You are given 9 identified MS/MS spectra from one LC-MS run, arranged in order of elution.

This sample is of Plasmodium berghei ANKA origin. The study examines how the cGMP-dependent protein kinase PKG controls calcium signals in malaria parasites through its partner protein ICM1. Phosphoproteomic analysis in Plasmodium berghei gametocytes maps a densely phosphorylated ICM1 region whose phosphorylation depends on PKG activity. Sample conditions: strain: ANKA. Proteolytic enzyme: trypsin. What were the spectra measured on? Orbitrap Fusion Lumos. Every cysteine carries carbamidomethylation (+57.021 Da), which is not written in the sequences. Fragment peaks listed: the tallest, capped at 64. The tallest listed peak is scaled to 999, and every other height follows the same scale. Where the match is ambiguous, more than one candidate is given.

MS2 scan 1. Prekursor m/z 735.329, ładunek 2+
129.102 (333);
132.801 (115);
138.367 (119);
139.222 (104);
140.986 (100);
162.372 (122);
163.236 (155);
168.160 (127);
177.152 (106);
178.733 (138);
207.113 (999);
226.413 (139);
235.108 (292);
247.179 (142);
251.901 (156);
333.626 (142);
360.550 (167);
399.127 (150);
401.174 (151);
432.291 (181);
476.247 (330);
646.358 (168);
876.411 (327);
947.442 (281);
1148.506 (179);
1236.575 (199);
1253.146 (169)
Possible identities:
  SFSNSADDGINTNK | fairly high
Mods: none | Theoretical neutral mass: 1468.6430 Da | Precursor neutral mass: 1468.643 Da
Ion assignments: 207.113 -> a2, 129.102 -> y1-H2O, 476.247 -> y4, 876.411 -> y8, 235.108 -> b2, 947.442 -> y9, 1148.506 -> y11, 646.358 -> y6

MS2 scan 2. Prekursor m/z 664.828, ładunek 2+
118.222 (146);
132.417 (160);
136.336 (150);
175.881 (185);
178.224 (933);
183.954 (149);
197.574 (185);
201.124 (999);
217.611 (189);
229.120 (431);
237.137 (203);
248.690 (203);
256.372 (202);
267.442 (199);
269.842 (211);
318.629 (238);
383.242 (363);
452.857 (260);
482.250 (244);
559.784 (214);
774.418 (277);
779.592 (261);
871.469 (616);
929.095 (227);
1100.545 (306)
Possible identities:
  DIDNPEYVHVK | fairly high
Mods: none | Theoretical neutral mass: 1327.6408 Da | Precursor neutral mass: 1327.641 Da
Ion assignments: 201.124 -> a2, 871.469 -> y7, 229.120 -> b2, 383.242 -> y3, 1100.545 -> y9, 774.418 -> y6

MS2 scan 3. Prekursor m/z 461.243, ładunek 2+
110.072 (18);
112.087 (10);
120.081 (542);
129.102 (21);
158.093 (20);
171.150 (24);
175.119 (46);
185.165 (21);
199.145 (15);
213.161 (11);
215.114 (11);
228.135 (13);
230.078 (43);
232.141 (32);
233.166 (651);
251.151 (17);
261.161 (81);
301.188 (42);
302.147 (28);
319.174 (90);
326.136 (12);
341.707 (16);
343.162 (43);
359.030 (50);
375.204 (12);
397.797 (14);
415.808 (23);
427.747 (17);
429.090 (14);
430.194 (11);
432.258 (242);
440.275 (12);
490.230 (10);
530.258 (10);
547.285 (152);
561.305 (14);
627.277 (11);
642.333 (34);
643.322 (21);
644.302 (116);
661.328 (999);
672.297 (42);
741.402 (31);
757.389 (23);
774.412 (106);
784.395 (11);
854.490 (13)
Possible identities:
  FINDLSGR | high
Mods: none | Theoretical neutral mass: 920.4716 Da | Precursor neutral mass: 920.471 Da
Ion assignments: 661.328 -> y6, 233.166 -> a2, 120.081 -> imm. F, 432.258 -> y4, 547.285 -> y5, 644.302 -> y6-NH3, 774.412 -> y7, 319.174 -> y3, 261.161 -> b2, 175.119 -> y1, 343.162 -> IND internal, 230.078 -> ND internal, 232.141 -> y2, 302.147 -> y3-NH3, 757.389 -> y7-NH3, 643.322 -> y6-H2O, 158.093 -> y1-NH3, 228.135 -> IN internal, 375.204 -> b3, 215.114 -> y2-NH3, 430.194 -> NDLS internal, 112.087 -> imm. R-NH3, 530.258 -> y5-NH3, 490.230 -> b4

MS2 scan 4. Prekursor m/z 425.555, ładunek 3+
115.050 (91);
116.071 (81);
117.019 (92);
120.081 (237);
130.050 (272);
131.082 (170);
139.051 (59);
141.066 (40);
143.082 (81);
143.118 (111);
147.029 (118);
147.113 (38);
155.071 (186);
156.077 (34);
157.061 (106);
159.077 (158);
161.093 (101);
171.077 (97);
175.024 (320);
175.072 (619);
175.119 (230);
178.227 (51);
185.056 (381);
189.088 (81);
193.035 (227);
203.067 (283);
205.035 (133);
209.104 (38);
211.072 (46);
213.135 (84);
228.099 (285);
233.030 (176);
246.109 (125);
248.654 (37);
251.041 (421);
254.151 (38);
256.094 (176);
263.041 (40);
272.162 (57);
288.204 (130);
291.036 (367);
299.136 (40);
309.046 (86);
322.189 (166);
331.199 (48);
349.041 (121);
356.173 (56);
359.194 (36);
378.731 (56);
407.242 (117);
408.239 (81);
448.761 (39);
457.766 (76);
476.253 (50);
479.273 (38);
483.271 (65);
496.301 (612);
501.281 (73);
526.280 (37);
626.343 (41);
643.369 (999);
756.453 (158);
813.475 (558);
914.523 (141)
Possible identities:
  DSASTGLFAHIR | high
Mods: none | Theoretical neutral mass: 1273.6415 Da | Precursor neutral mass: 1273.643 Da
Ion assignments: 643.369 -> y5, 175.072 -> a2, 496.301 -> y4, 813.475 -> y7, 185.056 -> b2-H2O, 203.067 -> b2, 120.081 -> imm. F, 175.119 -> y1, 256.094 -> b3-H2O, 131.082 -> SA-CO internal, 322.189 -> y5^2+, 756.453 -> y6, 159.077 -> SA internal, 914.523 -> y8, 288.204 -> y2, 246.109 -> a3, 407.242 -> y7^2+, 161.093 -> ST-CO internal, 171.077 -> ST-H2O internal, 213.135 -> y3^2+, 189.088 -> ST internal, 408.239 -> y3-NH3, 457.766 -> y8^2+, 501.281 -> y9^2+, 272.162 -> TGL internal, 378.731 -> y6^2+, 356.173 -> FAH internal, 626.343 -> y5-NH3, 141.066 -> SA-H2O internal, 448.761 -> y8-H2O^2+, 254.151 -> TGL-H2O internal, 479.273 -> y4-NH3, 209.104 -> AH internal, 248.654 -> y4^2+, 359.194 -> STGL internal

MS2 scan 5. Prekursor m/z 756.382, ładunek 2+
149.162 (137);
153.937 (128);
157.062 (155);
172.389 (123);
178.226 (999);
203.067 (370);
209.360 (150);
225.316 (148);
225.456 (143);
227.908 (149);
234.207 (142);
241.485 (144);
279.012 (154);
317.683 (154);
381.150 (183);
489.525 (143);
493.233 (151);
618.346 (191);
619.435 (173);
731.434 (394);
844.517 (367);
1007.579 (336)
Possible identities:
  SDSSQYILEQTLK | fairly high
Mods: none | Theoretical neutral mass: 1510.7515 Da | Precursor neutral mass: 1510.749 Da
Ion assignments: 731.434 -> y6, 203.067 -> b2, 844.517 -> y7, 1007.579 -> y8, 618.346 -> y5

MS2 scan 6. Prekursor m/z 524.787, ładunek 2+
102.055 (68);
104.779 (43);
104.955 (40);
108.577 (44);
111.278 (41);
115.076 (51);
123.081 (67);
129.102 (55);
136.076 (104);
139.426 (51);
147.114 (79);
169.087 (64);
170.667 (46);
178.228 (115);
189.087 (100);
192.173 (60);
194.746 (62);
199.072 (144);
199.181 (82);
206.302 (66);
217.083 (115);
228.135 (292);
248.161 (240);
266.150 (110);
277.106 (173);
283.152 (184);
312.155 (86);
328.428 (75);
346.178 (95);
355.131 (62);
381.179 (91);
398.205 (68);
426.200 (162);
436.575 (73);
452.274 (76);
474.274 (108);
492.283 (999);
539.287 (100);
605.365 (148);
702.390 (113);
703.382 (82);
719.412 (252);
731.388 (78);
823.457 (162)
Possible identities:
  ESINIPFTK | high
Mods: none | Theoretical neutral mass: 1047.5601 Da | Precursor neutral mass: 1047.559 Da
Ion assignments: 492.283 -> y4, 228.135 -> IN internal, 719.412 -> y6, 248.161 -> y2, 426.200 -> b4-H2O, 605.365 -> y5, 199.072 -> b2-H2O, 217.083 -> b2, 702.390 -> y6-NH3, 474.274 -> y4-H2O, 189.087 -> a2, 539.287 -> b5-H2O, 346.178 -> PFT internal, 312.155 -> b3-H2O, 147.114 -> y1, 102.055 -> a1, 129.102 -> y1-H2O

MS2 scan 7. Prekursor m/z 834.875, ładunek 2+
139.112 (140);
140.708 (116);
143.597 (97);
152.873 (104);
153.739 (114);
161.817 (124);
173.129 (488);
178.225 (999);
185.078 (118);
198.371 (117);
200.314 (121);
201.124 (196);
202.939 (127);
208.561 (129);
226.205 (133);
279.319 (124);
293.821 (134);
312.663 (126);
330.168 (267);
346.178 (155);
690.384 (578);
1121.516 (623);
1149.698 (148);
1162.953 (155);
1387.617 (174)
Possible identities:
  TVEAM[+15.9949]GSDGDPLDAFK | fairly high
Mods: oxidation on M5 | Theoretical neutral mass: 1667.7349 Da | Precursor neutral mass: 1667.735 Da
Ion assignments: 1121.516 -> y11, 690.384 -> y6, 173.129 -> a2, 330.168 -> b3, 201.124 -> b2

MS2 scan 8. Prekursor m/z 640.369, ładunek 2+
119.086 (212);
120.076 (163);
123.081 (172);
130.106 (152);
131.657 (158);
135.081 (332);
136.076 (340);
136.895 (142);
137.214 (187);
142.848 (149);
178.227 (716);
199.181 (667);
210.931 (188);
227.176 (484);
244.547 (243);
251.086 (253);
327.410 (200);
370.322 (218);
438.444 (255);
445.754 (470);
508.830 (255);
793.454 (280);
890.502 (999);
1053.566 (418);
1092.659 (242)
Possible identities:
  LIYPYALGLEK | fairly high
Mods: none | Theoretical neutral mass: 1278.7224 Da | Precursor neutral mass: 1278.723 Da
Ion assignments: 890.502 -> y8, 199.181 -> a2, 227.176 -> b2, 445.754 -> y8^2+, 1053.566 -> y9, 136.076 -> imm. Y, 793.454 -> y7

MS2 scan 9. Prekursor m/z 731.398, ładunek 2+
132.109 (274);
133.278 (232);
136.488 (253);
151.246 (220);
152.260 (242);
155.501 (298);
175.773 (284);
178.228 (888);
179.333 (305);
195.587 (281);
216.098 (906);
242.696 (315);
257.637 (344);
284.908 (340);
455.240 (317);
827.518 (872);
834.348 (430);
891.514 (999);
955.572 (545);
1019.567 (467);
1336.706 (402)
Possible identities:
  TNNIQPIM[+15.9949]VLFR | fairly high
Mods: oxidation on M8 | Theoretical neutral mass: 1460.7810 Da | Precursor neutral mass: 1460.781 Da
Ion assignments: 891.514 -> y7, 216.098 -> b2, 827.518 -> y7-CH4SO, 955.572 -> y8-CH4SO, 1019.567 -> y8